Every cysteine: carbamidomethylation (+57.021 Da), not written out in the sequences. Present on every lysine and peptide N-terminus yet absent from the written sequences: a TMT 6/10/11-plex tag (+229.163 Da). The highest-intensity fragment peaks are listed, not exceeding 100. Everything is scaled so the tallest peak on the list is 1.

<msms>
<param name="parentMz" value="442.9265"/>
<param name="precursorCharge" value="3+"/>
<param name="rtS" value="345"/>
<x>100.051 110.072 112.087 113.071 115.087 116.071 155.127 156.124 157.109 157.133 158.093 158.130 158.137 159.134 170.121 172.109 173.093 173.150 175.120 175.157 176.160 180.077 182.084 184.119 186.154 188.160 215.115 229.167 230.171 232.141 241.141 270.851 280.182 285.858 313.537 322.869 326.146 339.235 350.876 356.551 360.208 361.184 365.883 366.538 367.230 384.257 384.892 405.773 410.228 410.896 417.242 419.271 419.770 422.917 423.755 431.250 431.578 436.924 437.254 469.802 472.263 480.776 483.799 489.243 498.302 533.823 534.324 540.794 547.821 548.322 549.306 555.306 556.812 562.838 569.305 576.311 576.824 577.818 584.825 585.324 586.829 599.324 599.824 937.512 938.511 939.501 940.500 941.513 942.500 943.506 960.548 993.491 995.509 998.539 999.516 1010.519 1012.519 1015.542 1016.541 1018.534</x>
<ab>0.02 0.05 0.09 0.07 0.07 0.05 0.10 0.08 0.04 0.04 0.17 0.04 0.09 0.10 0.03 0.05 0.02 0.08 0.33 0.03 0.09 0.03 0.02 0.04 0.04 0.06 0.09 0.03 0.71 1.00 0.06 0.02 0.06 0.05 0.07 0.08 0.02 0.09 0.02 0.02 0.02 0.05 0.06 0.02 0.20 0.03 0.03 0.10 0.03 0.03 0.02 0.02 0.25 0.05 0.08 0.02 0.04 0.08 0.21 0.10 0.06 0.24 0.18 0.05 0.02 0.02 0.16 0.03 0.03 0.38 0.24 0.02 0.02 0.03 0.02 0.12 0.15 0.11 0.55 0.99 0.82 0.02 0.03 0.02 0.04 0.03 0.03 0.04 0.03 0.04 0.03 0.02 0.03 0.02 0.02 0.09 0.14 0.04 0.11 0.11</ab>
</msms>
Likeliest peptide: HNKQEGR
Match probability: 99%
Modified residues: only the fixed ones | Calculated monoisotopic mass: 1325.7570 Da | Cleavages seen: 6 of 6 | Protein: Semenogelin-1 (SEMG1, P04279) | Position in protein: 108-114 | Termini: one end was not made by the enzyme | Order taken from the database: none
Peak assignments: H immonium = 110.072, R-NH3 immonium = 112.087, y(1)-H2O+ = 157.109, y(1)-NH3+ = 158.093, y(1)+ = 175.120, b(1)++ = 184.119, y(2)-NH3+ = 215.115, whole tag = 230.171, y(2)+ = 232.141, b(2)++ = 241.141, a(1)+ = 339.235, y(3)+ = 361.184, b(1)+ = 367.230, b(3)++ = 419.770, y(5)++ = 423.755, parent-H2O+++ = 436.924, parent-NH3+++ = 437.254, y(6)-NH3++ = 472.263, y(6)++ = 480.776, b(4)++ = 483.799, y(4)+ = 489.243, b(5)++ = 548.322, y(6)+ = 960.548

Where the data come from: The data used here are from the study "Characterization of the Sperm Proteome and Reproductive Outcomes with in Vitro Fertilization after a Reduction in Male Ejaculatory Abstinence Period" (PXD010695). Material from Homo sapiens was analysed. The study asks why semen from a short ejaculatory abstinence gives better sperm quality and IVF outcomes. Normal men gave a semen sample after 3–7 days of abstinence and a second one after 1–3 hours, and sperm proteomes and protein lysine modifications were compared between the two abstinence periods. The sample: material: sperm from semen; clinical group: normal. Protease for the digest: trypsin. Fragmentation: HCD; instrument: Orbitrap Fusion.